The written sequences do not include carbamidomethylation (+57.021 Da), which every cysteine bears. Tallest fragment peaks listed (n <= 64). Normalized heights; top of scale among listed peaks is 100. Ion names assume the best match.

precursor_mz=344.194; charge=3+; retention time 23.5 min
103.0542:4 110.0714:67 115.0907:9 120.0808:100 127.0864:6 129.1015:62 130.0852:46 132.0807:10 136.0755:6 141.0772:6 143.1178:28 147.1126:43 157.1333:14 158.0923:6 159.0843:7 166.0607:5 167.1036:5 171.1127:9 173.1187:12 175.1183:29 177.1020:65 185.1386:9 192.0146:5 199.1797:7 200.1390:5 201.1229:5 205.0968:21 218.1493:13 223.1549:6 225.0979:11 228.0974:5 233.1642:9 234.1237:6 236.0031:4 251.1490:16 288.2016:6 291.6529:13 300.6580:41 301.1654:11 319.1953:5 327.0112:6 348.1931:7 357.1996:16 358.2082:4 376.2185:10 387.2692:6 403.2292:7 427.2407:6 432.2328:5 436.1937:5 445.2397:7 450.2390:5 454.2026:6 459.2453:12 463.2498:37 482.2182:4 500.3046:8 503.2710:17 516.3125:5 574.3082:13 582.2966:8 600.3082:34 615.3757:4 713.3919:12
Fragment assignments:
| m/z | ion |
|---|---|
| 147.11 | y1 |
| 218.15 | y2 |
| 319.20 | y3 |
| 376.22 | y4 |
| 463.25 | y5 |
| 600.31 | y6 |
| 300.66 | y6 2+ |
| 713.39 | y7 |
| 357.20 | y7 2+ |
| 459.25 | y9 2+ |
| 171.11 | b2 |
| 129.10 | y1-H2O |
| 130.09 | y1-NH3 |
| 200.14 | y2-H2O |
| 201.12 | y2-NH3 |
| 358.21 | y4-H2O |
| 445.24 | y5-H2O |
| 582.30 | y6-H2O |
| 291.65 | y6-H2O 2+ |
| 348.19 | y7-H2O 2+ |
| 450.24 | y9-H2O 2+ |
| 143.12 | a2 |
| 177.10 | int(GF-CO) |
| 205.10 | int(GF) |
| 223.15 | int(LH-CO) |
| 225.10 | int(HS) |
| 251.15 | int(LH) |
| 110.07 | imm. H |
| 120.08 | imm. F |
Best hit: LGFLHSGTAK (confidence 99%)
Modified residues: none
Formula: C47H75N13O13
Calculated mass: 1029.5607 Da
Explained intensity: 72%
Bond coverage: 9 of 9
Species: Homo sapiens
Neutral mass: 1029.560 Da
Order not fixed by the main ion series: none

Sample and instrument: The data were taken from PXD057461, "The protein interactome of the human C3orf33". Species of origin: Homo sapiens. The enzyme used for digestion was trypsin. Acquired on Q Exactive.